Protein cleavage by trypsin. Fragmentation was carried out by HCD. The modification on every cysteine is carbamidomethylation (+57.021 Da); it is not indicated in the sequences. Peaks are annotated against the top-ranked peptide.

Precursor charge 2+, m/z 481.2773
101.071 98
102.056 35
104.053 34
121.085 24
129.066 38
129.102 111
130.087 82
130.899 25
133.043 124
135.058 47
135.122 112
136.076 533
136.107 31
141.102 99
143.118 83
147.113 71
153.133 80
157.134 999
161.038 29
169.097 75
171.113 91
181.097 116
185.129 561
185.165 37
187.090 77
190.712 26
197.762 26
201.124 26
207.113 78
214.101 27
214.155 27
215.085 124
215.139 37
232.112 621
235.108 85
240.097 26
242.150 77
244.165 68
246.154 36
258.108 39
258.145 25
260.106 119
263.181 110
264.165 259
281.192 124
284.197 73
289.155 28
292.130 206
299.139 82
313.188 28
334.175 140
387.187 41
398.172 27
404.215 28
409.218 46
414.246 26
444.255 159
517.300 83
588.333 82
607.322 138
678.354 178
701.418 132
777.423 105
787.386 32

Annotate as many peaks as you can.
101.071 is Q immonium, 135.122 is y1-H2O, 136.076 is Y immonium, 136.107 is y1-NH3, 143.118 is internal VA-CO, 153.133 is y1, 157.134 is a2, 171.113 is internal VA, 185.129 is b2, 207.113 is internal AY-CO, 235.108 is internal AY, 263.181 is y2-H2O, 264.165 is y2-NH3, 281.192 is y2, 284.197 is b3, 292.130 is internal YQ, 334.175 is internal VAY, 398.172 is internal AYY, 444.255 is y3, 607.322 is y4, 678.354 is y5, 777.423 is y6

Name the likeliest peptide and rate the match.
{"ALVAYYQK[Label:13C(6)]": "99%"}

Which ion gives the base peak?
Ion: a2. m/z: 157.134. Corresponds to the first 2 residues (AL), charge 1+, minus CO.

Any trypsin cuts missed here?
Count: 0.

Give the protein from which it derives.
Small ribosomal subunit protein uS9 (Rps16, P14131), residues 91 to 98.